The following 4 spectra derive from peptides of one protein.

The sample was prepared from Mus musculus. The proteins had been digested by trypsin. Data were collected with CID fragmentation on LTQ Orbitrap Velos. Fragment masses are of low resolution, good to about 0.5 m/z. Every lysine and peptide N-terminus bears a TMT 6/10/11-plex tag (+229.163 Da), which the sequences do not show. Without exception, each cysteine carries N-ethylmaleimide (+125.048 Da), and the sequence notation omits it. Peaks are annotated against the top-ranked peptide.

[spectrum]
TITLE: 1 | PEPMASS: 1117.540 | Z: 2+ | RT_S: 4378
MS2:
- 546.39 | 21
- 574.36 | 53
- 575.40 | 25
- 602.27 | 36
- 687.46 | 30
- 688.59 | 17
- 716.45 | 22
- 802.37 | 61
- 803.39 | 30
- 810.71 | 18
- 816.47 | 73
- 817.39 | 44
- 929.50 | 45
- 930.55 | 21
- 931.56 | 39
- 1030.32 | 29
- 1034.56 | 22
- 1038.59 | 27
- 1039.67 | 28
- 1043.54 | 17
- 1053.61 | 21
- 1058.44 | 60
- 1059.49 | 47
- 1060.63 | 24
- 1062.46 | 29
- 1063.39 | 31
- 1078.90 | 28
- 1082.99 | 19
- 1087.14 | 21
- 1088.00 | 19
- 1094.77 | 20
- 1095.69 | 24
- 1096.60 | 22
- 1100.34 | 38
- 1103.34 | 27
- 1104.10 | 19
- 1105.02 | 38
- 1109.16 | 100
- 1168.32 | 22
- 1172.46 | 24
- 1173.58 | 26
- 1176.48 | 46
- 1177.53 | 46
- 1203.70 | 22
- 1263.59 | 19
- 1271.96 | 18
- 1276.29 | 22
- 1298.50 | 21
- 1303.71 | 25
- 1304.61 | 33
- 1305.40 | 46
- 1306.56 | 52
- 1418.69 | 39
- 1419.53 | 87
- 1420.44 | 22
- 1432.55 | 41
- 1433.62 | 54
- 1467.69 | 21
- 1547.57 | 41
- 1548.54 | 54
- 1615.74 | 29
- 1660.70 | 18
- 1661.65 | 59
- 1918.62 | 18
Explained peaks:
mz,ion
602.27,y4
802.37,y6 +SI
931.56,y7 +E
1062.46,y8 +M
1176.48,y9 +N
1305.40,y10 +E
1418.69,y11 +L
1547.57,y12 +E
1660.70,y13 +L
574.36,b3 +SQE
687.46,b4 +L
816.47,b5 +E
929.50,b6 +L
1058.44,b7 +E
1172.46,b8 +N
1303.71,b9 +M
1432.55,b10 +E
1615.74,b12-NH3
546.39,a3
575.40,b3 13C
688.59,b4 13C
803.39,y6 13C
817.39,b5 13C
930.55,b6 13C
1059.49,b7 13C
Peptide call: SQELELENMESICQAR
P(correct): 99%

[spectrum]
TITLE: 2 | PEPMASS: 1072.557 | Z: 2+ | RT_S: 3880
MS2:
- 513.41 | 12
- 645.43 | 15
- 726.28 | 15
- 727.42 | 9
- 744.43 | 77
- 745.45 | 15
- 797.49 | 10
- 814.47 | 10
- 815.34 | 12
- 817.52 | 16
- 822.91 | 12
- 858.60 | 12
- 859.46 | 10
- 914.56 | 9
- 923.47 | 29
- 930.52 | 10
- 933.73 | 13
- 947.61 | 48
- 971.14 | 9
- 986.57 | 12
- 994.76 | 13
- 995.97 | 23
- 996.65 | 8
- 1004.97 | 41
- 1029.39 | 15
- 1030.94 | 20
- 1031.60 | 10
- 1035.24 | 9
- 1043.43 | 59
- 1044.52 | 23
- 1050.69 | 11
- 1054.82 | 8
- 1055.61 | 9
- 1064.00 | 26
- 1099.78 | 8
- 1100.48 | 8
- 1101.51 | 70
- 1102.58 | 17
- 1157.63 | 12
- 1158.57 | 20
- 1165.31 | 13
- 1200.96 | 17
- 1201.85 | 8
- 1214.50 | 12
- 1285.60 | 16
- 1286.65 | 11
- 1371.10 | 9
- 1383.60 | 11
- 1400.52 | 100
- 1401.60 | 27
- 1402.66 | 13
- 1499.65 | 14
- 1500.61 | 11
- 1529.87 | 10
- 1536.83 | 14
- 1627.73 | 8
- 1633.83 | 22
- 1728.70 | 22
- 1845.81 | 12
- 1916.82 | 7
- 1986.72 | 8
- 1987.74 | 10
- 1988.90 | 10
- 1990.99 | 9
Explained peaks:
mz,ion
930.52,y8
1043.43,y9 +L
1158.57,y10 +D
1400.52,y12 +NQ
1499.65,y13 +V
1627.73,y14 +Q
814.47,y14++
1728.70,y15 +T
645.43,b3 +WTQ
858.60,b5 +VN
986.57,b6 +Q
1101.51,b7 +D
1214.50,b8 +L
1285.60,b9 +A
726.28,b4-H2O or y6-H2O
744.43,y6 or b4
1383.60,b10-NH3 or y12-NH3
1044.52,y9 13C
1102.58,b7 13C
1401.60,y12 13C
1500.61,y13 13C
Peptide call: WTQVNQDLADQLQEAR
P(correct): 99%

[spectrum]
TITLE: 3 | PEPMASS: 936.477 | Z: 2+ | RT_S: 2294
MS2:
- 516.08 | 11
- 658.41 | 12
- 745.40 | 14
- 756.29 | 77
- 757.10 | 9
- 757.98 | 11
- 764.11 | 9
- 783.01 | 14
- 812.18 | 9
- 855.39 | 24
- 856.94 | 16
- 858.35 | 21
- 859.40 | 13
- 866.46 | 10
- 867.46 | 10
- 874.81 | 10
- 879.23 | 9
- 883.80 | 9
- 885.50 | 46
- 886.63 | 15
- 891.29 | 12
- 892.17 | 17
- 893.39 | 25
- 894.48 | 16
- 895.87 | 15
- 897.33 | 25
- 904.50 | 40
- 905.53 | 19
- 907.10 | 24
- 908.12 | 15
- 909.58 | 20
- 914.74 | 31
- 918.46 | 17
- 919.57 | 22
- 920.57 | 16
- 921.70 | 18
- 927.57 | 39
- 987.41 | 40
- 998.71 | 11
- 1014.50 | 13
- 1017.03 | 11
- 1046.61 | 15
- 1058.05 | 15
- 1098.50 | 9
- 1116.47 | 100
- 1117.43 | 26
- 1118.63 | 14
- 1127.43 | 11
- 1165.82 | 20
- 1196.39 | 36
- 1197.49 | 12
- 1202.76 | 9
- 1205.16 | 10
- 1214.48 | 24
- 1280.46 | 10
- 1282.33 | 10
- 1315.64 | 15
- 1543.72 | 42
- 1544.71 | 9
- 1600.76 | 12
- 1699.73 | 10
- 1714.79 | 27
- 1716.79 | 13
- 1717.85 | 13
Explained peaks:
mz,ion
756.29,y7
885.50,y8 +E
1014.50,y9 +E
1127.43,y10 +L
1214.48,y11 +S
1315.64,y12 +T
1543.72,y13 +C
745.40,b4
858.35,b5 +L
987.41,b6 +E
1116.47,b7 +E
1600.76,b12
1098.50,b7-H2O
658.41,b3 or y12++
927.57,prec-H2O++
757.10,y7 13C
859.40,b5 13C
886.63,y8 13C
1117.43,b7 13C
1544.71,y13 13C
Peptide call: VCTSLEEPSNSVPR
P(correct): 99%

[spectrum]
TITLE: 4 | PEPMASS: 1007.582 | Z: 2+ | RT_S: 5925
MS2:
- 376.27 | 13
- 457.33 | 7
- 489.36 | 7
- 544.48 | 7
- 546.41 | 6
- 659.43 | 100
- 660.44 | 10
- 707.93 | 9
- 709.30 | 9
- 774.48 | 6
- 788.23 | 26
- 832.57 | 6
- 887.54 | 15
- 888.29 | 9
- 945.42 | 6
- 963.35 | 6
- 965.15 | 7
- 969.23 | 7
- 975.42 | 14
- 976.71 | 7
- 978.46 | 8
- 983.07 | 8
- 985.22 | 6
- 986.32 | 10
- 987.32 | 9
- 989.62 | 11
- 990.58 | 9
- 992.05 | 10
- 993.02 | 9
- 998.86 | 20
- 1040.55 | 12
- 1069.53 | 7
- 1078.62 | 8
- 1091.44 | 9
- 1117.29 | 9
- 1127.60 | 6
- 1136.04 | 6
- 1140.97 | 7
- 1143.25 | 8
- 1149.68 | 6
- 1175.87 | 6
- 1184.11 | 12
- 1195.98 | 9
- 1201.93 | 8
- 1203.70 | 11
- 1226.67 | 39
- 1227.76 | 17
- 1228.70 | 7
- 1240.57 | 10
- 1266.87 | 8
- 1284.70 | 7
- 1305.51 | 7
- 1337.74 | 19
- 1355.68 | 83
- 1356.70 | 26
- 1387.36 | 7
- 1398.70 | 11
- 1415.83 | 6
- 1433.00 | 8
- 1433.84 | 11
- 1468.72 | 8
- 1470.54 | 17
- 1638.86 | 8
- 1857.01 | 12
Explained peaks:
mz,ion
376.27,y1 +K
489.36,y2 +L
546.41,y3 +G
774.48,y5 +DL
887.54,y6 +L
1226.67,y9 +PLE
457.33,b2 +NL
544.48,b3 +S
788.23,b5 +DE
1127.60,b8 +PLE
1240.57,b9 +L
1468.72,b11 +DL
1638.86,b13 +GL
659.43,y4 or b4
1337.74,b10-H2O or y10-H2O
1355.68,y10 or b10
998.86,prec-H2O++
1227.76,y9 13C
Peptide call: NLSDEPLELDLGLK
P(correct): 99%

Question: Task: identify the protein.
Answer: Nesprin-2 (Syne2, Q6ZWQ0).